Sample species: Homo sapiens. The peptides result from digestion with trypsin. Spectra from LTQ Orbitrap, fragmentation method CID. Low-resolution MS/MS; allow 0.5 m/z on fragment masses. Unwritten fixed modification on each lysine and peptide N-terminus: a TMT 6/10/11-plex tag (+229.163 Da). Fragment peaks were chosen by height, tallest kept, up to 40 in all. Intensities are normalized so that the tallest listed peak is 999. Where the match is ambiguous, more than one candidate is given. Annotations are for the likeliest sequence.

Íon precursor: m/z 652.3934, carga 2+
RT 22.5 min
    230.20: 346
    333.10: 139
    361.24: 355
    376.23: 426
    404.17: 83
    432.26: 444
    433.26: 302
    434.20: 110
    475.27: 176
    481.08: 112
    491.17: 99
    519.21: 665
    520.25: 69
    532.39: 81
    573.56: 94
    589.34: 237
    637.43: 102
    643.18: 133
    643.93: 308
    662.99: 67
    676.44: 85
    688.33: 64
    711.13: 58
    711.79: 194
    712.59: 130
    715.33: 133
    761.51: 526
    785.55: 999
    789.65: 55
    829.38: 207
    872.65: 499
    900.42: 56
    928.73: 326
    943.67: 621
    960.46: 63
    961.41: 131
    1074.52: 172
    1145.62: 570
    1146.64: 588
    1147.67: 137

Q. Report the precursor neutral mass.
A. Neutral mass = 2 × (m/z − 1.00728) = 1302.772 Da.

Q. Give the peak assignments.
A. 333.10 = a1, 361.24 = b1, 376.23 = y1, 404.17 = a2, 432.26 = b2, 475.27 = y2, 491.17 = a3, 519.21 = b3, 520.25 = b3 iso1, 589.34 = y3, 643.18 = prec-H2O++, 688.33 = y4, 715.33 = b5, 785.55 = y5, 829.38 = b6, 872.65 = y6, 900.42 = a7, 928.73 = b7, 943.67 = y7

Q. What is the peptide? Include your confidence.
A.
  MASPVNVK, 0.99

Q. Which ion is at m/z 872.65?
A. The identity of the m/z 872.65 peak is y6: the last 6 residues (SPVNVK), charge 1+.

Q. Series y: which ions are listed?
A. y1, y2, y3, y4, y5, y6 and y7.

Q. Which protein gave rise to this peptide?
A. Small membrane A-kinase anchor protein (C2orf88, Q9BSF0), residues 38 to 45.

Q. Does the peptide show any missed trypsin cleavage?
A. Missed cleavages: none.